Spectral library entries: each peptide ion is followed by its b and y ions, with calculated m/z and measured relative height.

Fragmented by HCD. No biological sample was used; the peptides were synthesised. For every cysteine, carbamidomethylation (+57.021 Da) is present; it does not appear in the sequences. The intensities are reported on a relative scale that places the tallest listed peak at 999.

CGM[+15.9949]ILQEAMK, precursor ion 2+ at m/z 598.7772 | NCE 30
147.113 439 y1+
218.059 252 b2+
278.153 178 y2+
349.190 209 y3+
365.095 780 b3+
478.233 194 y4+
490.251 41 y8++
591.263 49 b5+
606.292 378 y5+
719.376 999 y6+
832.460 614 y7+
979.495 228 y8+
1036.517 174 y9+

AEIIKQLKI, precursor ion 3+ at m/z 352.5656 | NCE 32
132.102 264 y1+
201.087 662 b2+
260.197 609 y2+
314.171 84 b3+
315.221 162 y5++
371.763 230 y6++
373.281 283 y3+
428.305 79 y7++
492.826 37 y8++
501.340 303 y4+
629.434 999 y5+
742.519 462 y6+

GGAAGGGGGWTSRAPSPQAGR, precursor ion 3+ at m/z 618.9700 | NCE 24
115.050 5 b2+
186.087 137 b3+
257.124 117 b4+
264.648 5 y5++
314.146 52 b5+
356.690 12 y7++
371.167 27 b6+
428.189 12 b7+
470.260 2 y9++
485.210 4 b8+
513.776 17 y10++
528.289 10 y5+
536.750 7 b13++
542.232 2 b9+
564.299 59 y11++
572.268 27 b14++
615.321 5 y6+
657.339 32 y12++
664.311 3 b16++
685.850 53 y13++
712.374 43 y7+
714.361 94 y14++
728.311 4 b10+
742.871 160 y15++
771.382 348 y16++
783.411 7 y8+
799.893 999 y17++
829.359 2 b11+
835.411 183 y18++
870.930 13 y19++
1143.529 6 b14+

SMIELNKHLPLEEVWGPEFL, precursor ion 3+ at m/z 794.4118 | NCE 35
132.102 370 y1+
219.080 984 b2+
279.170 999 y2+
332.164 412 b3+
461.206 437 b4+
477.247 58 b8++
505.266 199 y4+
533.789 100 b9++
562.287 76 y5+
574.291 160 b5+
582.316 160 b10++
638.858 87 b11++
703.379 201 b12++
748.366 67 y6+
767.900 435 b13++
817.435 201 b14++
847.451 67 y14++
938.985 251 b16++
953.487 85 b8+
1066.571 693 b9+
1276.708 47 b11+
1405.751 75 b12+
1534.793 90 b13+
1633.862 111 b14+

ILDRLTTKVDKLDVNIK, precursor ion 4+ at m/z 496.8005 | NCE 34
147.113 296 y1+
227.175 56 b2+
249.655 11 b4++
260.197 144 y2+
342.202 9 b3+
351.213 15 y6++
356.721 6 b6++
374.240 67 y3+
385.896 4 b10+++
391.240 17 y10+++
407.245 10 b7++
415.261 109 y7++
424.922 16 y11+++
466.289 15 b12+++
471.293 13 b8++
472.774 75 y8++
473.308 140 y4+
496.299 69 y13+++
498.303 32 b4+
504.631 16 b13+++
520.827 28 b9++
522.308 157 y9++
548.333 88 y14+++
575.668 22 b15+++
578.340 38 b10++
586.356 143 y10++
586.676 453 y15+++
588.335 225 y5+
611.388 24 b5+
613.363 16 b16+++
624.370 999 y16+++
636.880 30 y11++
642.388 101 b11++
687.404 26 y12++
698.930 13 b12++
701.419 166 y6+
712.435 25 b6+
743.946 11 y13++
756.443 10 b13++
805.977 16 b14++
813.483 29 b7+
829.514 74 y7+
862.999 61 b15++
941.578 11 b8+
944.541 78 y8+
1040.646 5 b9+
1043.609 39 y9+
1155.673 9 b10+

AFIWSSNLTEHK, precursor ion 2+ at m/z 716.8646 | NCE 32
147.113 45 y1+
219.113 999 b2+
284.172 293 y2+
332.197 263 b3+
413.214 90 y3+
414.714 9 y7++
458.230 22 y8++
514.262 182 y4+
518.276 102 b4+
551.270 175 y9++
605.308 22 b5+
607.812 96 y10++
627.346 76 y5+
681.346 13 y11++
741.389 118 y6+
806.383 5 b7+
828.421 303 y7+
915.453 887 y8+
919.467 10 b8+
1101.532 830 y9+
1214.616 161 y10+
1286.616 3 b11+

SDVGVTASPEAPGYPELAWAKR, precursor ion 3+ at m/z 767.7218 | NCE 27
175.119 50 y1+
203.066 88 b2+
302.135 83 b3+
359.156 372 b4+
374.251 27 y3+
458.225 249 b5+
485.777 151 y8++
559.272 89 b6+
560.330 35 y4+
630.309 71 b7+
631.367 25 y5+
644.346 366 y11++
679.864 179 y12++
717.341 64 b8+
792.912 999 y14++
836.428 701 y15++
871.947 337 y16++
922.471 891 y17++
970.547 324 y8+
972.005 117 y18++
1000.515 304 y19++
1133.610 34 y9+
1190.632 47 y10+
1287.684 446 y11+
1358.722 54 y12+
1487.764 19 y13+
1584.817 38 y14+

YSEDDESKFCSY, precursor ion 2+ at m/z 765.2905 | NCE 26
182.081 606 y1+
251.103 934 b2+
269.113 986 y2+
380.145 98 b3+
429.144 389 y3+
495.172 276 b4+
576.212 214 y4+
610.199 200 b5+
631.237 126 b10++
640.243 100 y10++
674.754 148 b11++
683.759 94 y11++
704.307 497 y5+
739.242 122 b6+
791.339 993 y6+
826.274 99 b7+
920.382 518 y7+
954.369 159 b8+
1035.409 653 y8+
1101.437 394 b9+
1150.436 999 y9+
1261.468 621 b10+
1279.478 834 y10+
1348.500 250 b11+
1366.510 654 y11+

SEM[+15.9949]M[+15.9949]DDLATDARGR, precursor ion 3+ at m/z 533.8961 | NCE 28
175.119 7 y1+
217.082 325 b2+
230.143 283 y4++
232.140 4 y2+
287.656 17 y5++
338.180 54 y6++
364.117 83 b3+
373.699 111 y7++
430.241 211 y8++
459.279 54 y4+
487.754 273 y9++
511.153 22 b4+
545.268 514 y10++
618.786 753 y11++
626.180 12 b5+
675.353 5 y6+
692.303 999 y12++
741.207 15 b6+
756.825 19 y13++
859.474 6 y8+
925.328 19 b8+

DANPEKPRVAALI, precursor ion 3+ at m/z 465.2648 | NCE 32
132.102 999 y1+
187.071 269 b2+
245.186 74 y2+
301.114 168 b3+
328.156 17 b6++
398.167 18 b4+
454.733 36 b8++
504.267 22 b9++
527.210 18 b5+
539.786 170 b10++
547.340 18 y10++
575.304 479 b11++
604.362 12 y11++
631.846 126 b12++
655.305 5 b6+
739.482 19 y7+
867.577 9 y8+
996.620 4 y9+
1078.564 6 b10+
1149.601 63 b11+